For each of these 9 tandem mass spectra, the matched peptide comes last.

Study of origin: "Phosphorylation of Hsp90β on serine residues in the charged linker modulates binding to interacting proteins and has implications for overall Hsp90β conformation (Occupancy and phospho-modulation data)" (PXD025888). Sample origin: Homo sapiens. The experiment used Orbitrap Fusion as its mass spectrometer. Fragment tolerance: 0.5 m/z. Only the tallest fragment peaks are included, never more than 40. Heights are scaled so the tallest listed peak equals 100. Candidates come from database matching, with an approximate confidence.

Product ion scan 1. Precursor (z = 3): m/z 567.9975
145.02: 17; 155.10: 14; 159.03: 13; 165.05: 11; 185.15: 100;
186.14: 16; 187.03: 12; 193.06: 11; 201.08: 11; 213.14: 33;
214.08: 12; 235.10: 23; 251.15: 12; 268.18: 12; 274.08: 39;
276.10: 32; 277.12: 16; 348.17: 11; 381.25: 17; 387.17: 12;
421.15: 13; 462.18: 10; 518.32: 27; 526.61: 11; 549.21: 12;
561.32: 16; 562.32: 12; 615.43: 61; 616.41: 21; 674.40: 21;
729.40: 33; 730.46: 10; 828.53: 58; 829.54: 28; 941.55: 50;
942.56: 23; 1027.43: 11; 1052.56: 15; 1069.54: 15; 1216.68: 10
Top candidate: VLSGEFQIVNPHLLK(+8)
How sure: confident, 99%
Mods: a heavy SILAC label on K15 | Matched intensity: 61% | Bond coverage: 10 of 14
Explained peaks: 155.10 (y1+); 185.15 (a2+); 213.14 (b2+); 251.15 (y2-NH3+); 268.18 (y2+); 381.25 (y3+); 518.32 (y4+); 615.43 (y5+); 616.41 (y5+ 13C); 729.40 (y6+); 730.46 (y6+ 13C); 828.53 (y7+); 829.54 (y7+ 13C); 941.55 (y8+); 942.56 (y8+ 13C); 1052.56 (y9-NH3+); 1069.54 (y9+ or b10-H2O+); 1216.68 (y10+)

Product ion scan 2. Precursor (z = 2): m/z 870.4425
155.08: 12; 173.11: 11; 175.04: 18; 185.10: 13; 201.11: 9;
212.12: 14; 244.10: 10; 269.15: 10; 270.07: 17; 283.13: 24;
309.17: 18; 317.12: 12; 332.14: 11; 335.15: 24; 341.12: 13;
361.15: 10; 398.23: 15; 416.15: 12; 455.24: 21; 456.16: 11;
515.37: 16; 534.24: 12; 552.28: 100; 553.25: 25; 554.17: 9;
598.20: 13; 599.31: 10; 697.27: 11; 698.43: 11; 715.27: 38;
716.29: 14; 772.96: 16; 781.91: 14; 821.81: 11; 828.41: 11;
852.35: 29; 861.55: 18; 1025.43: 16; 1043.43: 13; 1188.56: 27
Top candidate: K(+8)TSASDVTNIYPGDAGK(+8)
How sure: confident, 99%
Mods: a heavy SILAC label on K1 and a heavy SILAC label on K17 | Matched intensity: 55% | Bond coverage: 9 of 16
Explained peaks: 155.08 (y1+); 212.12 (y2+); 283.13 (y3+); 398.23 (y4+); 455.24 (y5+ or a5+); 534.24 (y6-H2O+); 552.28 (y6+); 553.25 (y6+ 13C); 598.20 (b6+); 697.27 (b7+); 715.27 (y7+); 716.29 (y7+ 13C); 828.41 (y8+); 861.55 (prec-H2O++); 1025.43 (b10+ or y10-H2O+); 1043.43 (y10+); 1188.56 (b11+)

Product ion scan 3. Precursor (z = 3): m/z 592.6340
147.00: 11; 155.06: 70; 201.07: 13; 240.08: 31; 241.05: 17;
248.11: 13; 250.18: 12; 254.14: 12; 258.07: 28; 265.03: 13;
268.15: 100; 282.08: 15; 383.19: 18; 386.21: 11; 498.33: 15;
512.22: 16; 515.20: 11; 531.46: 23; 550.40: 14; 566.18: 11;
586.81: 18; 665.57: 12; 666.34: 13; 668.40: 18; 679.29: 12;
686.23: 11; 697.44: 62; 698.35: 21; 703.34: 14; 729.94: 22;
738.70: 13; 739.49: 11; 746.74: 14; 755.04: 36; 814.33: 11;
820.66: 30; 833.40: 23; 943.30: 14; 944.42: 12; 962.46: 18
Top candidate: K(+8)YEQEQEK(+8)GQEDLK(+8)
How sure: confident, 99%
Mods: a heavy SILAC label on K1, a heavy SILAC label on K8 and a heavy SILAC label on K14 | Matched intensity: 63% | Bond coverage: 9 of 13
Explained peaks: 155.06 (y1+); 250.18 (y2-H2O+); 268.15 (y2+); 282.08 (b2-H2O+); 383.19 (y3+); 512.22 (y4+); 531.46 (b8-H2O++); 586.81 (prec-H2O+++); 679.29 (y6-H2O+); 686.23 (b5+); 697.44 (b11++ or y6+); 729.94 (y12-H2O++); 738.70 (y12++); 755.04 (b12++); 814.33 (b6+); 820.66 (y13++); 833.40 (y7+); 943.30 (b7+); 962.46 (y8+)

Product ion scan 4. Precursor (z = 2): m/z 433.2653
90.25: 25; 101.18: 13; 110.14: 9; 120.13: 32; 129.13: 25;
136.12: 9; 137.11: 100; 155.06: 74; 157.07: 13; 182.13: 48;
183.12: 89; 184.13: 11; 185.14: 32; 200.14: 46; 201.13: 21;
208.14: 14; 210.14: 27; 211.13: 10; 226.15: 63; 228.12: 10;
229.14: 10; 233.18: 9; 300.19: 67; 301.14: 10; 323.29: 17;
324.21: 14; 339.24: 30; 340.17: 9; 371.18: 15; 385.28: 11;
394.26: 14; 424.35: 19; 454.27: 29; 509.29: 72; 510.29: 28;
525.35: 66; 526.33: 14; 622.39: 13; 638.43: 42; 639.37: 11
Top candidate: QVLADIAK(+8)
How sure: confident, 99%
Mods: a heavy SILAC label on K8 | Matched intensity: 57% | Bond coverage: 6 of 7
Explained peaks: 137.11 (y1-H2O+); 155.06 (y1+); 200.14 (a2+); 208.14 (y2-H2O+); 210.14 (b2-H2O+); 226.15 (y2+); 228.12 (b2+); 323.29 (b3-H2O+); 339.24 (y3+); 394.26 (b4-H2O+); 424.35 (prec-H2O++); 454.27 (y4+); 509.29 (b5-H2O+); 525.35 (y5+); 526.33 (y5+ 13C); 622.39 (b6-H2O+); 638.43 (y6+); 639.37 (y6+ 13C)

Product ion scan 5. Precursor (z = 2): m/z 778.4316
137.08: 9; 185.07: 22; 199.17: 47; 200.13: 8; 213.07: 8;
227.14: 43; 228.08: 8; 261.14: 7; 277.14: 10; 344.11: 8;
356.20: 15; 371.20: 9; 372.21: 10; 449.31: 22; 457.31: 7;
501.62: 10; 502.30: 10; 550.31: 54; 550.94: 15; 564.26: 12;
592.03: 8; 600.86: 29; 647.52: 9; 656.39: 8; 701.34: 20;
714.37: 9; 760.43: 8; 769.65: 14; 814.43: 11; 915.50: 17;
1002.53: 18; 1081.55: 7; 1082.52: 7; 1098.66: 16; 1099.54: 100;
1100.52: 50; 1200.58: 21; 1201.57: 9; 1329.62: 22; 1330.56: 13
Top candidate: LLETPSTLHDQK(+8)R(+10)
How sure: confident, 99%
Mods: a heavy SILAC label on K12 and a heavy SILAC label on R13 | Matched intensity: 80% | Bond coverage: 10 of 12
Explained peaks: 185.07 (y1+); 199.17 (a2+); 227.14 (b2+); 356.20 (b3+); 449.31 (y3+); 457.31 (b4+); 501.62 (y8++); 550.31 (y9++); 564.26 (y4+); 592.03 (y10-H2O++); 600.86 (y10++); 656.39 (y11-H2O++); 701.34 (y5+); 714.37 (a7+); 769.65 (prec-H2O++); 814.43 (y6+); 915.50 (y7+); 1002.53 (y8+); 1081.55 (y9-H2O+); 1099.54 (y9+); 1100.52 (y9+ 13C); 1200.58 (y10+); 1201.57 (y10+ 13C); 1329.62 (y11+); 1330.56 (y11+ 13C)

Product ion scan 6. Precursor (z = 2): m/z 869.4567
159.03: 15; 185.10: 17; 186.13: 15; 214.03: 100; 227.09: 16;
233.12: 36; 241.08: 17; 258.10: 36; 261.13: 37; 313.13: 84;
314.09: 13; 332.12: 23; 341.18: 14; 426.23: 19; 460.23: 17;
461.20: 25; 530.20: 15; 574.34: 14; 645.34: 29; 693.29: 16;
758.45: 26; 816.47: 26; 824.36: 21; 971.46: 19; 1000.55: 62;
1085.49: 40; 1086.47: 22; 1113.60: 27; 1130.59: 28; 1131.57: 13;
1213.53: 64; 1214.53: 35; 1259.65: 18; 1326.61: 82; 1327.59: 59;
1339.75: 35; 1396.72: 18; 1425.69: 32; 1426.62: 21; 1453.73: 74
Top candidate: VNVVLQNFMYTMLR(+10)
How sure: confident, 99%
Mods: a heavy SILAC label on R14 | Matched intensity: 49% | Bond coverage: 10 of 13
Explained peaks: 185.10 (y1+); 214.03 (b2+); 313.13 (b3+); 530.20 (y4+); 693.29 (y5+); 824.36 (y6+); 971.46 (y7+); 1085.49 (y8+); 1086.47 (y8+ 13C); 1213.53 (y9+); 1214.53 (y9+ 13C); 1326.61 (y10+); 1327.59 (y10+ 13C); 1425.69 (y11+); 1426.62 (y11+ 13C)

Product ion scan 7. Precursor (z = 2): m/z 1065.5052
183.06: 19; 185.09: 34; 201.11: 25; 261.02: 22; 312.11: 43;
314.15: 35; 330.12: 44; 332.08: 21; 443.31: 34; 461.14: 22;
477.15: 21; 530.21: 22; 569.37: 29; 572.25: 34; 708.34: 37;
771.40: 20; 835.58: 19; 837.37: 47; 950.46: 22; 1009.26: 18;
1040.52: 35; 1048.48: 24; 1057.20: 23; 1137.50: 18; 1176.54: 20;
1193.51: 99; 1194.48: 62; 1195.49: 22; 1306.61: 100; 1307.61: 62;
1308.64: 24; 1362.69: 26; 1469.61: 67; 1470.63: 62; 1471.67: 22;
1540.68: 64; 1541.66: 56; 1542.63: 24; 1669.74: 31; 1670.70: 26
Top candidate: LSEMEAYLENIEK(+8)EEER(+10)
How sure: confident, 99%
Mods: a heavy SILAC label on K13 and a heavy SILAC label on R17 | Matched intensity: 75% | Bond coverage: 15 of 16
Explained peaks: 183.06 (b2-H2O+); 185.09 (y1+); 201.11 (b2+); 312.11 (b3-H2O+); 314.15 (y2+); 330.12 (b3+); 443.31 (y3+); 461.14 (b4+); 572.25 (y4+); 708.34 (y5+); 835.58 (y13++ or b14-H2O++); 837.37 (y6+); 950.46 (y7+); 1009.26 (y16++); 1048.48 (b9-H2O+); 1176.54 (y9-NH3+); 1193.51 (y9+); 1194.48 (y9+ 13C); 1306.61 (y10+); 1307.61 (y10+ 13C); 1469.61 (y11+); 1470.63 (y11+ 13C); 1540.68 (y12+); 1541.66 (y12+ 13C); 1669.74 (y13+)

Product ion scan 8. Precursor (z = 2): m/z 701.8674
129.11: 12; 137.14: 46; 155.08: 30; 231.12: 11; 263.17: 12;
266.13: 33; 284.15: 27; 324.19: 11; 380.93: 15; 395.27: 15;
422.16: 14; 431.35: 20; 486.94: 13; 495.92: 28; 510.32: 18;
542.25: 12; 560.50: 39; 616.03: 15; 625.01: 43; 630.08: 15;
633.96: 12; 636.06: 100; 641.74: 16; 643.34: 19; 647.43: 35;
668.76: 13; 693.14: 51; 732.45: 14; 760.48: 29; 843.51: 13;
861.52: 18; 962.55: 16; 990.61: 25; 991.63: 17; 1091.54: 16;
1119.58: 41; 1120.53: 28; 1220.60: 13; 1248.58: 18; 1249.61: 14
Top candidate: IR(+10)TEHLTEEEK(+8)
How sure: confident, 99%
Mods: a heavy SILAC label on R2 and a heavy SILAC label on K11 | Matched intensity: 71% | Bond coverage: 7 of 10
Explained peaks: 137.14 (y1-H2O+); 155.08 (y1+); 263.17 (b2-NH3+); 284.15 (y2+); 324.19 (b5++); 380.93 (b6++); 395.27 (y3-H2O+); 431.35 (b7++); 495.92 (b8++); 510.32 (b4+); 542.25 (y4+); 560.50 (b9++); 625.01 (b10++); 643.34 (y5+); 647.43 (b5+); 693.14 (prec-H2O++); 732.45 (a6+); 760.48 (b6+); 843.51 (b7-H2O+); 861.52 (b7+); 962.55 (a8+); 990.61 (b8+); 991.63 (b8+ 13C); 1119.58 (b9+); 1120.53 (b9+ 13C); 1220.60 (a10+); 1248.58 (b10+); 1249.61 (b10+ 13C)

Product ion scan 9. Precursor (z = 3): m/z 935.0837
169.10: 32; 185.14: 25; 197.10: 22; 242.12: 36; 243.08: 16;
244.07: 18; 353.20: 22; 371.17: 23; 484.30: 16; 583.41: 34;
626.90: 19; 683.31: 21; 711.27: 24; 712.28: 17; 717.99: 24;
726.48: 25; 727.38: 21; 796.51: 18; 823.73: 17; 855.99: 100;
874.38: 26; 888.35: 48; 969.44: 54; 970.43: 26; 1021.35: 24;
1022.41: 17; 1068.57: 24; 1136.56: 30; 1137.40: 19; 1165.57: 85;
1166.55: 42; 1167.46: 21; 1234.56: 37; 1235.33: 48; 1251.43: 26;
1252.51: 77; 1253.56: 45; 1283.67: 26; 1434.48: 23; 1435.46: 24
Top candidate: DSGQWHYFDDNSVSPVNENQIESK(+8)
How sure: confident, 99%
Mods: a heavy SILAC label on K24 | Matched intensity: 63% | Bond coverage: 13 of 23
Explained peaks: 242.12 (y2+); 353.20 (y3-H2O+); 371.17 (y3+); 484.30 (y4+); 583.41 (y10++); 626.90 (y11++); 683.31 (b11++ or a6+); 711.27 (b6+); 717.99 (b12-H2O++); 726.48 (y6+); 874.38 (b7+); 969.44 (y8+); 970.43 (y8+ 13C); 1021.35 (b8+); 1022.41 (b8+ 13C); 1068.57 (y9+); 1136.56 (b9+); 1137.40 (b9+ 13C); 1165.57 (y10+); 1166.55 (y10+ 13C); 1251.43 (b10+); 1252.51 (y11+); 1253.56 (y11+ 13C); 1434.48 (b12-H2O+); 1435.46 (b12-NH3+)